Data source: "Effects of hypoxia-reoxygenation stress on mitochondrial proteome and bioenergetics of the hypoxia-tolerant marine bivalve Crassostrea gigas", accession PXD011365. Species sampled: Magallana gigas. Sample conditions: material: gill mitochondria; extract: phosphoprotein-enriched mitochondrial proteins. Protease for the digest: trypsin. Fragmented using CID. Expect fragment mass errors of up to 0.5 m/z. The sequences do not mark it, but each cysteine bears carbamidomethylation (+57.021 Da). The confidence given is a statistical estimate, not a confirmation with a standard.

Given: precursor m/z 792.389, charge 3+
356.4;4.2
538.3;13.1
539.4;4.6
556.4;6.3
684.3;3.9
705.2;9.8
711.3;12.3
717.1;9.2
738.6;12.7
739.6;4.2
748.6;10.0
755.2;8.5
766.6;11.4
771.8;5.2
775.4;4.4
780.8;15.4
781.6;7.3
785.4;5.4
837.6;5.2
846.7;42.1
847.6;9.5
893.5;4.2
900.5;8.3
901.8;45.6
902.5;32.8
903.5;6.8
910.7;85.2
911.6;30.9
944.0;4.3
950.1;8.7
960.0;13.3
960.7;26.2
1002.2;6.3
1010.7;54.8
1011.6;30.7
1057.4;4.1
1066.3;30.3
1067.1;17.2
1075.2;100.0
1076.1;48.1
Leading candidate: LLETVQDTGNYLQN[+0.9840]GLHEMAK
Posterior probability: 0.80
Lower-ranked matches: none
Observed mass: 2374.145 Da
Peak assignments:
- 1075.2: y19++
- 910.7: y16++
- 1010.7: y18++
- 846.7: y15++
- 960.0: y17++
- 538.3: b5-H2O
- 738.6: b13++ or y13++
- 711.3: y6-NH3 or y19-H2O+++
- 717.1: y19+++
- 900.5: y8 or b8
- 556.4: b5
- 785.4: y7
- 539.4: b5-H2O M+1
- 356.4: b3
- 684.3: b6